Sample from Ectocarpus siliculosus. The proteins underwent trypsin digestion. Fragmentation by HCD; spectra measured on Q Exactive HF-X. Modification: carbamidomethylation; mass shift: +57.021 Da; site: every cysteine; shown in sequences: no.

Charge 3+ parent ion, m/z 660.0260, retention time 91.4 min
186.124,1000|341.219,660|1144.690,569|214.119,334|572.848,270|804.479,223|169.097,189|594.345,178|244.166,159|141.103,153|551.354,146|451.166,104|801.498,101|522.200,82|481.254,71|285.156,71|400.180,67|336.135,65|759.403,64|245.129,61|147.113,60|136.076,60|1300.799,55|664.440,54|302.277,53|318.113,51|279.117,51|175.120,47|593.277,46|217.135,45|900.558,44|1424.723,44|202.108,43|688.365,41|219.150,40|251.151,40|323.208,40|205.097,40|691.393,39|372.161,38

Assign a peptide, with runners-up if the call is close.
NVADMFGVPFVHLPIPPK (almost certain)

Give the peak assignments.
147.11 → y1
244.17 → y2
341.22 → y3
551.35 → y5
664.44 → y6
801.50 → y7
1144.69 → y10
572.85 → y10++
214.12 → b2
285.16 → b3
400.18 → b4
323.21 → y3-H2O
186.12 → a2
205.10 → internal FG
217.14 → internal PF-CO
245.13 → internal PF
251.15 → internal HL
279.12 → internal MF
318.11 → internal ADM
336.14 → internal MFG
451.17 → internal DMFG
481.25 → internal PFVH
594.35 → internal PFVHL
691.39 → internal PFVHLP

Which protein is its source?
ACT domain-containing protein (Esi_0019_0004, D8LH40), residues 180 to 197.

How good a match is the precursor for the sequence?
Theoretical m/z 660.0255; mass error +0.8 ppm.